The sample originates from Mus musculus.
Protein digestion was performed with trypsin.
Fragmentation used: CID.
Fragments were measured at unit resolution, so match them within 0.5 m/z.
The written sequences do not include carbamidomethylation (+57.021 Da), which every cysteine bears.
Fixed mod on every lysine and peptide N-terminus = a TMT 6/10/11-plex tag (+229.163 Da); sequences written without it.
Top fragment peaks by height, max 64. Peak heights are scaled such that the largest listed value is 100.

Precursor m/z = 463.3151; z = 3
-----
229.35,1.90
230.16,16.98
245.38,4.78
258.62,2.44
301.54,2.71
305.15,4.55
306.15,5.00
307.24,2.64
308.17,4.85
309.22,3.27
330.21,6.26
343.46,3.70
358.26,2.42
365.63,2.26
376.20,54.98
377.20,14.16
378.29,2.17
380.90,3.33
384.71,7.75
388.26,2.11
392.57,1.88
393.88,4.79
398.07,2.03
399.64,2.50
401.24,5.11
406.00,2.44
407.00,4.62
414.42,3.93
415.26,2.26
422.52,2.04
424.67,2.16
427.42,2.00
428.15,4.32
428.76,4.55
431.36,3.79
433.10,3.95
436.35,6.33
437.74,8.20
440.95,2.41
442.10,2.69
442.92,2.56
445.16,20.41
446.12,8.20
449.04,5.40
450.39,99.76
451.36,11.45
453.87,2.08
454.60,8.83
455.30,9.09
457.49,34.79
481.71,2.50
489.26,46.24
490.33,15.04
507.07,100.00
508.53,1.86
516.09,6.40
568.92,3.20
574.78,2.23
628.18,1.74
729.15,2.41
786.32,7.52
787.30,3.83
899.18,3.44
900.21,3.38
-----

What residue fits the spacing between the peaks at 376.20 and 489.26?
Subtraction gives 113.06, which matches the residue mass of leucine or isoleucine (L/I) (113.08).

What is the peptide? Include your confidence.
#1 VSVLTGIIK [98%]

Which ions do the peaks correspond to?
507.07 is b8²⁺; 450.39 is b7²⁺; 376.20 is y1; 489.26 is y2; 457.49 is p-H2O³⁺; 490.33 is y2 isotope; 377.20 is y1 isotope; 437.74 is y6²⁺; 786.32 is b6; 330.21 is y4²⁺; 787.30 is b6 isotope; 388.26 is a2

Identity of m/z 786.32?
m/z 786.32, ion b6, the first 6 residues (VSVLTG), charge 1+.